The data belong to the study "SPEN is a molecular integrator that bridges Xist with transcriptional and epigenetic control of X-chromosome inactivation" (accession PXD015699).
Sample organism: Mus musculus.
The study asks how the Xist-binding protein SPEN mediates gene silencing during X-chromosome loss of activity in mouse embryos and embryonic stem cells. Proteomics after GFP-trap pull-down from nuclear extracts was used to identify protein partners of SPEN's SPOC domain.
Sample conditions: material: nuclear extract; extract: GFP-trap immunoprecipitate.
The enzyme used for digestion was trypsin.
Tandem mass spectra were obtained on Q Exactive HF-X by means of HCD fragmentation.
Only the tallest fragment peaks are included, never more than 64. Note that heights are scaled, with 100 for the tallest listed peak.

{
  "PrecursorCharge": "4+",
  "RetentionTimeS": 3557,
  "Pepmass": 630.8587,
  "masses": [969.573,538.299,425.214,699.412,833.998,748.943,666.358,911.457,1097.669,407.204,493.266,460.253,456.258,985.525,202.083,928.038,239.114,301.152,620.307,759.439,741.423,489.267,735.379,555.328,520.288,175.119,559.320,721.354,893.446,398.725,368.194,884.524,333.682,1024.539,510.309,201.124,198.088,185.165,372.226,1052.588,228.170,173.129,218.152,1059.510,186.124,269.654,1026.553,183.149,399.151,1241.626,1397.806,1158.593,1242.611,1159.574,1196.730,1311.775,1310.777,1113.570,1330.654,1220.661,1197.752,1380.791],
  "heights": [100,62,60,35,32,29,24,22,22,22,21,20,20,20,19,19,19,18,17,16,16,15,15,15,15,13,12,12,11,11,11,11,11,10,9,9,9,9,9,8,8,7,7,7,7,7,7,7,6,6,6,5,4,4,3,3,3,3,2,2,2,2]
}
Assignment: HTSVIQSTGLVSNVKPLSLVNQAK
Conf.: 0.99
Next best: none in contention
Modifications: none
Theoretical neutral mass: 2519.4071 Da
Matched intensity: 72%
Bond coverage: 17 of 23
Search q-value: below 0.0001
Source protein: Bromodomain adjacent to zinc finger domain protein 2B (Baz2b, A2AUY4)
Precursor neutral mass: 2519.406 Da
Stretches of unproven order: H1-T2, S3-V4, P16-L17, S18-L19, N21-Q22, A23-K24
Peak labels: {"201.124": "y2-NH3", "202.083": "internal SN", "218.152": "y2", "228.170": "internal VK", "239.114": "b2", "269.654": "b5 2+", "301.152": "internal VSN", "333.682": "b6 2+", "368.194": "b7-H2O 2+", "407.204": "b4-H2O", "425.214": "b4", "460.253": "y4", "520.288": "b5-H2O", "538.299": "b5", "559.320": "y5", "666.358": "b6", "699.412": "y13 2+", "735.379": "b7-H2O", "741.423": "y7-H2O", "748.943": "y14 2+", "759.439": "y7", "833.998": "y16 2+", "884.524": "y17 2+", "893.446": "b9-H2O", "911.457": "b9", "928.038": "y18 2+", "969.573": "y9", "1024.539": "b10", "1097.669": "y10", "1196.730": "y11", "1310.777": "y12", "1311.775": "y12 isotope", "1380.791": "y13-NH3", "1397.806": "y13"}